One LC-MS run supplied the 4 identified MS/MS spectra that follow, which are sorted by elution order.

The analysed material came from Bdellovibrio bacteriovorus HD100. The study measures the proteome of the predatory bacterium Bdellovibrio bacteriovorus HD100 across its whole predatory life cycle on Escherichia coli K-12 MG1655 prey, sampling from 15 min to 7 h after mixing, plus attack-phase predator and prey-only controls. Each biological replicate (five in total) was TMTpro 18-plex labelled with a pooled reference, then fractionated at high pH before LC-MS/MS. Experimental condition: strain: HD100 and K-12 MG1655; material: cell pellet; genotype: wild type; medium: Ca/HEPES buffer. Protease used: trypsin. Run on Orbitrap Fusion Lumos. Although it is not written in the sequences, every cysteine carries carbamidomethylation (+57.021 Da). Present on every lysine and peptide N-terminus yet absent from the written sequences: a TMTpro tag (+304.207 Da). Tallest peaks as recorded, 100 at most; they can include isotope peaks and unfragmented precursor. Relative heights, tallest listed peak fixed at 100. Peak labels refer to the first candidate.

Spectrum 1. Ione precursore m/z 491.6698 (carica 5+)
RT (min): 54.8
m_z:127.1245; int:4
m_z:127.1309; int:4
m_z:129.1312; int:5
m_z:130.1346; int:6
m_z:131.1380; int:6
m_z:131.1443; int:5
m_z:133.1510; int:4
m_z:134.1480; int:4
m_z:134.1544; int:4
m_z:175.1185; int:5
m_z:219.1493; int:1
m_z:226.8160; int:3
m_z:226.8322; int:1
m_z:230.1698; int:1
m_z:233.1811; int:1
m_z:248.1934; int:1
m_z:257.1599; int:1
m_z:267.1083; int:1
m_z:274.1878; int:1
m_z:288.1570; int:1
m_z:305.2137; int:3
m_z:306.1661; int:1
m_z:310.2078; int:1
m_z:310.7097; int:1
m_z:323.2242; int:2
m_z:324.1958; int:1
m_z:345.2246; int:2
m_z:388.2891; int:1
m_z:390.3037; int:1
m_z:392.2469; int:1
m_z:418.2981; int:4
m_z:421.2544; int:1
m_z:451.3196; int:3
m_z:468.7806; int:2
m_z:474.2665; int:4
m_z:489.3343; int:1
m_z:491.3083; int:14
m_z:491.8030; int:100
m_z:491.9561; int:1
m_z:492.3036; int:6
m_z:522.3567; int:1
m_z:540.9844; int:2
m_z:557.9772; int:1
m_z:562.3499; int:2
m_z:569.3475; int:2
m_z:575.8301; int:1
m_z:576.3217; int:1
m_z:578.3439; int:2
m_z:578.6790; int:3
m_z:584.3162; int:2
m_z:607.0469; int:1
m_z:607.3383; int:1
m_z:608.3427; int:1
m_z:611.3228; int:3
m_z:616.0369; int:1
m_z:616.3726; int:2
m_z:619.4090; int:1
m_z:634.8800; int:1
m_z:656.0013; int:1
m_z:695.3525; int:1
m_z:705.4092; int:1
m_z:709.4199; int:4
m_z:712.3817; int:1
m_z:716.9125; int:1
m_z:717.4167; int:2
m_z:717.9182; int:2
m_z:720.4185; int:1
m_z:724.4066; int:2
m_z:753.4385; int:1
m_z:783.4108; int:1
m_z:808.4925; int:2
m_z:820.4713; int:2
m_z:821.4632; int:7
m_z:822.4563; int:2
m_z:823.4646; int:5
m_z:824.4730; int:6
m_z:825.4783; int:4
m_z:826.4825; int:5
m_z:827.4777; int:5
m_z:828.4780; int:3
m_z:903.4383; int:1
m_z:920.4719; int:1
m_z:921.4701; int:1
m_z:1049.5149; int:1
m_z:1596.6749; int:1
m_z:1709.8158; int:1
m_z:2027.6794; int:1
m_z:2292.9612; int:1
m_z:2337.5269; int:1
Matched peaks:
- y1, 175.1185
- y2, 274.1878
- y3, 421.2544
- y4, 584.3162
- y5, 712.3817
- y6, 783.4108
- y7, 920.4719
- y8, 1049.5149
- y13 3+, 656.0013
- b1, 418.2981
- b2, 489.3343
- b4, 705.4092
- b6 2+, 634.8800
- b9 3+, 557.9772
- y2-NH3, 257.1599
- y5-NH3, 695.3525
- y7-NH3, 903.4383
- a1, 390.3037
- whole tag, 305.2137
- tag reporter, 127.1245
- tag reporter, 127.1309
- tag reporter, 129.1312
- tag reporter, 130.1346
- tag reporter, 131.1380
- tag reporter, 131.1443
- tag reporter, 133.1510
- tag reporter, 134.1480
- tag reporter, 134.1544
- y7 isotope, 921.4701
Best candidate: LASEMKHEHAQYFVR [99%]
Calculated mass: 2453.3135 Da; Bond coverage: 12 of 14; From protein: UDP-N-acetylmuramate--L-alanine ligase (murC, P61676); Order not shown by the fragments: S3-E4, M5-K6

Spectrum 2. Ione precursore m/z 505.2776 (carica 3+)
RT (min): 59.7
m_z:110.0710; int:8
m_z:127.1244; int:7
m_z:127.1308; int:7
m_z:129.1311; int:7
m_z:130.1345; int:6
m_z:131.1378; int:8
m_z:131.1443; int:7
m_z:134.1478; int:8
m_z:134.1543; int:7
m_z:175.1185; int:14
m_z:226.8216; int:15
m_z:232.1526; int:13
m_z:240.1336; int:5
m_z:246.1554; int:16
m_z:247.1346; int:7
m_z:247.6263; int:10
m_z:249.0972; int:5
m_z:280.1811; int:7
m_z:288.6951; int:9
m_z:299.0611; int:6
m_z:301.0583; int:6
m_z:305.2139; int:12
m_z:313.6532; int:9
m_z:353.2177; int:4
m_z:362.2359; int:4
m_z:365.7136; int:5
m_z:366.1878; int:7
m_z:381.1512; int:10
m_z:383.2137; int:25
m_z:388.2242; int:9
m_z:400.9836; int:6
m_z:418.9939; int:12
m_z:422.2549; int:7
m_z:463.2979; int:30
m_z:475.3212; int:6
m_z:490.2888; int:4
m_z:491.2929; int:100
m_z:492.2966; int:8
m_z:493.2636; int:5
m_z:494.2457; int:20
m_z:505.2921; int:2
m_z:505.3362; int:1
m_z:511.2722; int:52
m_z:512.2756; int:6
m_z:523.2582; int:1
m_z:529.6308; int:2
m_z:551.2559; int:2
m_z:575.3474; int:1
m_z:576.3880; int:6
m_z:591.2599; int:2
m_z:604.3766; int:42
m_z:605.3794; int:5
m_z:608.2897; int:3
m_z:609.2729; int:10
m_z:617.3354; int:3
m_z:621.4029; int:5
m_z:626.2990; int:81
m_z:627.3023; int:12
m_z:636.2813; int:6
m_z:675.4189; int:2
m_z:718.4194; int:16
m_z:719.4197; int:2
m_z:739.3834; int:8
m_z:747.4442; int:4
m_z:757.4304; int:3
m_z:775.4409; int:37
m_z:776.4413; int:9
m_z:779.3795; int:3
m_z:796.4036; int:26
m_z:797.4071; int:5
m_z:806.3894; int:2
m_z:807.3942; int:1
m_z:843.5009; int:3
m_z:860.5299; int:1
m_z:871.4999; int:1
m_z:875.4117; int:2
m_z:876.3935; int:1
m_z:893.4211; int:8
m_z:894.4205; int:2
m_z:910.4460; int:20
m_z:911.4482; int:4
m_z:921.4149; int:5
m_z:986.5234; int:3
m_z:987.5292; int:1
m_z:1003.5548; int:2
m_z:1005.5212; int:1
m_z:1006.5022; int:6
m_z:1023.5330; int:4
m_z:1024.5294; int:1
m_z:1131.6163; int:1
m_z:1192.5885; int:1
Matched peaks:
- y1, 175.1185
- y2, 246.1554
- y3, 383.2137
- y4, 511.2722
- y5, 626.2990
- y5 2+, 313.6532
- y6, 739.3834
- y7, 796.4036
- y8, 910.4460
- y9, 1023.5330
- b1, 491.2929
- b2, 604.3766
- b3, 718.4194
- b4, 775.4409
- b6, 1003.5548
- b7, 1131.6163
- y3-NH3, 366.1878
- y4-H2O, 493.2636
- y4-NH3, 494.2457
- y4-NH3 2+, 247.6263
- y5-H2O, 608.2897
- y5-NH3, 609.2729
- y7-NH3, 779.3795
- y8-NH3, 893.4211
- y9-H2O, 1005.5212
- y9-NH3, 1006.5022
- b4-H2O, 757.4304
- b5-NH3, 871.4999
- b6-NH3, 986.5234
- a1, 463.2979
- a4, 747.4442
- int DQH, 381.1512
- Imm-H, 110.0710
- whole tag, 305.2139
- tag reporter, 127.1244
- tag reporter, 127.1308
- tag reporter, 129.1311
- tag reporter, 130.1345
- tag reporter, 131.1378
- tag reporter, 131.1443
- tag reporter, 134.1478
- tag reporter, 134.1543
- b1 isotope, 492.2966
- y4 isotope, 512.2756
- b2 isotope, 605.3794
- y5 isotope, 627.3023
- b3 isotope, 719.4197
- b4 isotope, 776.4413
- y7 isotope, 797.4071
- y8-NH3 isotope, 894.4205
- y8 isotope, 911.4482
- b6-NH3 isotope, 987.5292
- y9 isotope, 1024.5294
Best candidate: WLNGIDQHAR [99%]
Calculated mass: 1512.8122 Da; Bond coverage: 9 of 9; From protein: Putative Zn-dependent protease (tldD, Q6MPA1); Order not shown by the fragments: none

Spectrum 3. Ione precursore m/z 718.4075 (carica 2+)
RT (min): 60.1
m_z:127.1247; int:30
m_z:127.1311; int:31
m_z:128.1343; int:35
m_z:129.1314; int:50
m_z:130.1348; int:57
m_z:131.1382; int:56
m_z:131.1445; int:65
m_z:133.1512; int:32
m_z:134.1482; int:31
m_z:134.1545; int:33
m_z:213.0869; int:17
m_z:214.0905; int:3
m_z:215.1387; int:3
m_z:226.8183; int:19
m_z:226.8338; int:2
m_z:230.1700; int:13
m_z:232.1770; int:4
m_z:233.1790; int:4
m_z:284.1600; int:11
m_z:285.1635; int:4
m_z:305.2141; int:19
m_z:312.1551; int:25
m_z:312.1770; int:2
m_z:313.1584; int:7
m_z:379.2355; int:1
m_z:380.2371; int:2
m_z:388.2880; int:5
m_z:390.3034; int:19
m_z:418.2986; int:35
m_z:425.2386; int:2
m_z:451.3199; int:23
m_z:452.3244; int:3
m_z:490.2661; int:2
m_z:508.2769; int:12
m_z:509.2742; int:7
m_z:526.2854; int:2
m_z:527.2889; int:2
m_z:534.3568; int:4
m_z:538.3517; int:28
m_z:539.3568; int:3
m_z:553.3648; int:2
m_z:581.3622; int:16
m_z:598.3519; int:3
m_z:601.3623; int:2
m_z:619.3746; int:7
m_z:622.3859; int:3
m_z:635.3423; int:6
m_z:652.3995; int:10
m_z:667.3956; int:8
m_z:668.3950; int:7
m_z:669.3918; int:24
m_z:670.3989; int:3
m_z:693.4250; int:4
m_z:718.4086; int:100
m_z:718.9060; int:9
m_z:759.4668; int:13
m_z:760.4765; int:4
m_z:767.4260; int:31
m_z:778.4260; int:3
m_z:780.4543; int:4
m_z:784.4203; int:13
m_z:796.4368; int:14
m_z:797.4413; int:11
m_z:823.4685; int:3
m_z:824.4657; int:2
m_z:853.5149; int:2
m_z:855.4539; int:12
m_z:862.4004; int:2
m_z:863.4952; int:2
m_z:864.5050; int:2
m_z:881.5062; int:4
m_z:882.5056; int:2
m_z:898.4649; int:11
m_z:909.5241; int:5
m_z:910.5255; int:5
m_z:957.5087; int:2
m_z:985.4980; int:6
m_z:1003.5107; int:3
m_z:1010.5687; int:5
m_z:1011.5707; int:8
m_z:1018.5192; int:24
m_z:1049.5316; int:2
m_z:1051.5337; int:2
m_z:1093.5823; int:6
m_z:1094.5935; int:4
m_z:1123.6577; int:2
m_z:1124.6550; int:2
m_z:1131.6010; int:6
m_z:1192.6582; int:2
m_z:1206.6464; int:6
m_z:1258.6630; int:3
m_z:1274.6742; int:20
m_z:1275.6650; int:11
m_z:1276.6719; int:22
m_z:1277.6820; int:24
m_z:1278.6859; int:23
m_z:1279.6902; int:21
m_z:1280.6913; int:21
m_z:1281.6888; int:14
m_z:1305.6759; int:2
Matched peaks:
- y1, 451.3199
- y2, 538.3517
- y3, 669.3918
- y4, 784.4203
- y5, 855.4539
- y6, 1018.5192
- b1, 418.2986
- b2, 581.3622
- b3, 652.3995
- b4, 767.4260
- b5, 898.4649
- b6, 985.4980
- a1, 390.3034
- a2, 553.3648
- a6, 957.5087
- p 2+, 718.4086
- whole tag, 305.2141
- tag reporter, 127.1247
- tag reporter, 127.1311
- tag reporter, 128.1343
- tag reporter, 129.1314
- tag reporter, 130.1348
- tag reporter, 131.1382
- tag reporter, 131.1445
- tag reporter, 133.1512
- tag reporter, 134.1482
- tag reporter, 134.1545
- y1 isotope, 452.3244
- y2 isotope, 539.3568
- y3 isotope, 670.3989
- p 2+ isotope, 718.9060
Best candidate: IYADMSK [99%]
Calculated mass: 1434.8038 Da; Bond coverage: 6 of 6; From protein: Two-component response regulator (Bd0299, Q6MR02); Order not shown by the fragments: none

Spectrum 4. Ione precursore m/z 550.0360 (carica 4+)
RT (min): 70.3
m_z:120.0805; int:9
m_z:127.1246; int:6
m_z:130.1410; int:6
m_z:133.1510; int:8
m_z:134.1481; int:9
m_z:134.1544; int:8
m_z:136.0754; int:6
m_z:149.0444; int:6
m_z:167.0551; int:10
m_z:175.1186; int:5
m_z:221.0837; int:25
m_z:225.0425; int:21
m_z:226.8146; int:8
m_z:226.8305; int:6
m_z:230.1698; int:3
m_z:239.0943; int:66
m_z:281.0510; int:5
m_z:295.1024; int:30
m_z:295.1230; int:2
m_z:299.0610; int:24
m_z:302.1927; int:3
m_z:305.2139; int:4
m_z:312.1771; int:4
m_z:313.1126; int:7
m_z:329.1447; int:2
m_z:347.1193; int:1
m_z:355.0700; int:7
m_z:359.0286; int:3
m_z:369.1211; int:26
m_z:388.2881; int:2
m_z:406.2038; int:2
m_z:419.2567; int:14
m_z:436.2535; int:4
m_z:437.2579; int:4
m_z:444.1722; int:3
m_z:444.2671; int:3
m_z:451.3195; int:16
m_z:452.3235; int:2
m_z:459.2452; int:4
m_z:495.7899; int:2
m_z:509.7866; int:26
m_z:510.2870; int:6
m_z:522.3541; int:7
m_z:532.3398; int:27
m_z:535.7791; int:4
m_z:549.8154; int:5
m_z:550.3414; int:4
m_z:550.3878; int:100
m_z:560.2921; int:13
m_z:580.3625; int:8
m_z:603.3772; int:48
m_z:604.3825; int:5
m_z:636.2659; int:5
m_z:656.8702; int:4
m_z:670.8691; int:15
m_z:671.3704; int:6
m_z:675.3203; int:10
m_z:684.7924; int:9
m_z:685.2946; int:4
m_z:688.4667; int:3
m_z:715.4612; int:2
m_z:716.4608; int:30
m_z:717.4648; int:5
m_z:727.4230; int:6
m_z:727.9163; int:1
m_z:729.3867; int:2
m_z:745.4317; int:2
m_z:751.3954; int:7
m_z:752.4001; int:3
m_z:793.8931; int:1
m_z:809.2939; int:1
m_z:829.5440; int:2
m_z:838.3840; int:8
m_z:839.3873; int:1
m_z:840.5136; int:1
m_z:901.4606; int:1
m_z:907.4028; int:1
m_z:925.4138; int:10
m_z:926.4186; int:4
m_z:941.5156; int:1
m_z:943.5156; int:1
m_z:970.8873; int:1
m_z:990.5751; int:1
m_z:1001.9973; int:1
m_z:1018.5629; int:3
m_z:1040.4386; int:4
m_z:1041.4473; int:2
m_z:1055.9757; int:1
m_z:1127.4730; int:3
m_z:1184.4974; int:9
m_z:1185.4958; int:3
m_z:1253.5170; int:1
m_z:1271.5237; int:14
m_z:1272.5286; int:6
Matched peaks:
- y1, 175.1186
- y2, 312.1771
- y3, 459.2452
- y4, 560.2921
- y5, 675.3203
- y6, 838.3840
- y7, 925.4138
- y8, 1040.4386
- y9, 1127.4730
- y10, 1184.4974
- y11, 1271.5237
- y11 2+, 636.2659
- y12 2+, 684.7924
- b1, 419.2567
- b2, 532.3398
- b3, 603.3772
- b4, 716.4608
- b5, 829.5440
- y7-H2O, 907.4028
- y11-H2O, 1253.5170
- a4, 688.4667
- int PSGS, 329.1447
- int SGSD, 347.1193
- int PSGSD, 444.1722
- Imm-F, 120.0805
- Imm-Y, 136.0754
- whole tag, 305.2139
- tag reporter, 127.1246
- tag reporter, 130.1410
- tag reporter, 133.1510
- tag reporter, 134.1481
- tag reporter, 134.1544
- b3 isotope, 604.3825
- y12 2+ isotope, 685.2946
- b4 isotope, 717.4648
- y6 isotope, 839.3873
- y7 isotope, 926.4186
- y8 isotope, 1041.4473
- y10 isotope, 1185.4958
- y11 isotope, 1272.5286
Best candidate: NLALLPSGSDSYDTFHR [99%]
Calculated mass: 2196.1136 Da; Bond coverage: 16 of 16; From protein: Small ribosomal subunit protein bS18 (rpsR, Q6MPB8); Order not shown by the fragments: none